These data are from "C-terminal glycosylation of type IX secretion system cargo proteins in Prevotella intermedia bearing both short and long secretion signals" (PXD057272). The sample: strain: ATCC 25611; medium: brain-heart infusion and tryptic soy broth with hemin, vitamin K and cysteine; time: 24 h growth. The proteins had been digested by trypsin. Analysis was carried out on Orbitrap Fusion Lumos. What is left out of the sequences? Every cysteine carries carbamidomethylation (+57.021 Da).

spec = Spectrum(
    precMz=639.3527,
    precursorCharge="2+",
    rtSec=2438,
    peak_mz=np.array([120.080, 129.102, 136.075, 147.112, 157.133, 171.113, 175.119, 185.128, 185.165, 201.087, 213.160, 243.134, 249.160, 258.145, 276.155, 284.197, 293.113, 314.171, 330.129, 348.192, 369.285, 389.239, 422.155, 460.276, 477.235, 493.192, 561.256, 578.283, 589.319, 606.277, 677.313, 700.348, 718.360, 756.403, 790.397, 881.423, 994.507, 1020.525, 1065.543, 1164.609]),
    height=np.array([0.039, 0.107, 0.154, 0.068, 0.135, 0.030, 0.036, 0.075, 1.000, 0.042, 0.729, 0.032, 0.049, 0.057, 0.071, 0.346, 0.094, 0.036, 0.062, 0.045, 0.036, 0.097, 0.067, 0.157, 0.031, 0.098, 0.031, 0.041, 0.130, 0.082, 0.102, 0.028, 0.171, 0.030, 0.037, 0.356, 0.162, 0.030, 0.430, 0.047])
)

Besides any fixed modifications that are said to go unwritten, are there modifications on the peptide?
No reportable modification.

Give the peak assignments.
* 129.102 = y1-H2O
* 136.075 = imm Y
* 147.112 = y1
* 157.133 = internal-AL-CO
* 171.113 = internal-VA
* 185.128 = internal-AL
* 185.165 = a2
* 201.087 = internal-EA
* 213.160 = b2
* 243.134 = internal-LE
* 258.145 = y2-H2O
* 276.155 = y2
* 284.197 = b3
* 293.113 = internal-YE
* 314.171 = internal-EAL
* 330.129 = internal-EEA
* 348.192 = internal-ALY
* 389.239 = y3
* 422.155 = internal-YEE
* 460.276 = y4
* 477.235 = internal-ALYE
* 493.192 = internal-YEEA
* 589.319 = y5
* 700.348 = y6-H2O
* 718.360 = y6
* 881.423 = y7
* 994.507 = y8
* 1065.543 = y9
* 1164.609 = y10

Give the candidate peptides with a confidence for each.
LVALYEEALEK
Reliability: confident, 99%

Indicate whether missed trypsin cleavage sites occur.
No missed cleavages.

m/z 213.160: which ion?
The peak at m/z 213.160 comes from b2, that is, the first 2 residues (LV), charge 1+.

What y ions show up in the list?
y1, y2, y3, y4, y5, y6, y7, y8, y9 and y10.